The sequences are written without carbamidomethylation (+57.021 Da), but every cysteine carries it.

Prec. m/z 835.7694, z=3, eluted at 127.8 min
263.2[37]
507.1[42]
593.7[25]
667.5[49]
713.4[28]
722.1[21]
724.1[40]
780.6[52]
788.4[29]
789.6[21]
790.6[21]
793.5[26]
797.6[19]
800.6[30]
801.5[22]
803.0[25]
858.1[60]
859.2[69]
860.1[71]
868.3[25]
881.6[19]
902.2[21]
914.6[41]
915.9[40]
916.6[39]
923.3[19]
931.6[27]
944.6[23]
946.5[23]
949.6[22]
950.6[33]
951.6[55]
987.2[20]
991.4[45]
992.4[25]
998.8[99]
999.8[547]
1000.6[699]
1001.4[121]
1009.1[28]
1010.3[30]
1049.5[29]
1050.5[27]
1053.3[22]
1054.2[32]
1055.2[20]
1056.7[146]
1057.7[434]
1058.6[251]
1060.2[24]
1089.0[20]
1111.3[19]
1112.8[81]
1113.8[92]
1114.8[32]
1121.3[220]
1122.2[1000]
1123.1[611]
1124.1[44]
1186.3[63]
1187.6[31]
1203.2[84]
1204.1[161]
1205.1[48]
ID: VYEDPALSAIFLHNNYNYILK(+8.01)
Confidence in the match: confident
Modified residues: a heavy SILAC label on K21; Calculated monoisotopic mass: 2504.2831 Da; Precursor mass error: +1.3 ppm; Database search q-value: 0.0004; Source protein: Exocyst complex component 7 (EXOC7, Q9UPT5); Residues: 566-586; Neutral mass: 2504.286 Da
Fragment assignments:
| m/z | ion |
|---|---|
| 263.2 | b2 |
| 507.1 | b4 |
| 724.1 | y11 2+ |
| 780.6 | y12 2+ |
| 788.4 | b7 |
| 946.5 | b9 |
| 951.6 | y16 2+ |
| 999.8 | y17 2+ |
| 1049.5 | y8 |
| 1057.7 | y18 2+ |
| 1122.2 | y19 2+ |
| 1204.1 | y20 2+ |

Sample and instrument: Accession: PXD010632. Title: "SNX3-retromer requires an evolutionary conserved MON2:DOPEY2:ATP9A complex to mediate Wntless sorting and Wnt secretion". Origin (species): Homo sapiens. Sample conditions: strain: RPE-1; material: cell lysate; extract: GFP nanotrap immunoprecipitation; silac channels: GFP (light), GFP-SNX3 (medium), GFP-SNX12 (heavy). The digesting enzyme was trypsin. The spectra come from LTQ Orbitrap Velos, and fragmentation was by CID. MS2 resolution: low (0.5 m/z tolerance).